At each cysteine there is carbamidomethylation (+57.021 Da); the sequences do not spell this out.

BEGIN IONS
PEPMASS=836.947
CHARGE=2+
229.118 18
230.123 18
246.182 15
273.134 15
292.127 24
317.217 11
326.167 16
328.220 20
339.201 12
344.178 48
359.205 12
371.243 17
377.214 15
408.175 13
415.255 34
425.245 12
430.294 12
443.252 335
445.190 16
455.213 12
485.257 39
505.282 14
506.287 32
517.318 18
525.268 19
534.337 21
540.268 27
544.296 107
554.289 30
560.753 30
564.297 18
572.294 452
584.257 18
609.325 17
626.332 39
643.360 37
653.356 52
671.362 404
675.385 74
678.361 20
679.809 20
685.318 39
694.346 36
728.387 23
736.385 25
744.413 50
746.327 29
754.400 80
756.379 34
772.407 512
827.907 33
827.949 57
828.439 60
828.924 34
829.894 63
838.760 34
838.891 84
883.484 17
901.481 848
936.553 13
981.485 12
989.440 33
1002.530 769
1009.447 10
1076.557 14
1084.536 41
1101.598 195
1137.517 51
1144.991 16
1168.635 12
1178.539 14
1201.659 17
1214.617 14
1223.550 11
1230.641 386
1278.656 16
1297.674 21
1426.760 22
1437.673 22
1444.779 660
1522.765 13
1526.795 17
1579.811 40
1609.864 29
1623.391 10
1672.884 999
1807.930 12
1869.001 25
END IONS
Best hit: DLK(+86.04)EVTPEGLQMVK, probability 90%
Modifications: hydroxyisobutyrylation on K3
Chemical formula: C73H125N17O25S
Monoisotopic mass: 1671.8753 Da
Intensity explained: 81%
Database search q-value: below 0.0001
Species: Mus musculus
Observed mass: 1671.879 Da
Fragment assignments: p = 1672.884, y8 = 901.481, y9 = 1002.530, y12 = 1444.779, b6 = 772.407, b4 = 572.294, b5 = 671.362, y11 = 1230.641, b3 = 443.252, y10 = 1101.598, a4 = 544.296, b6-H2O = 754.400, y6 = 675.385, p-NH3++ = 828.439, p-H2O++ = 827.949, b5-H2O = 653.356, a6 = 744.413, a3 = 415.255, b4-H2O = 554.289, y12-H2O = 1426.760, internal PEGLQ = 525.268, b2 = 229.118, y8-H2O = 883.484, b13 = 1526.795, b11-H2O = 1278.656, y2 = 246.182, y4 = 505.282, b3-H2O = 425.245, b8-NH3 = 981.485

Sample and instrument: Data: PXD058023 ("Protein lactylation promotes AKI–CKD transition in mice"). Species sampled: Mus musculus. Sample details: material: kidney. Digestion was done with trypsin. MS used: timsTOF Pro. Fragments with a clear isotope pattern were recalculated as singly charged ions.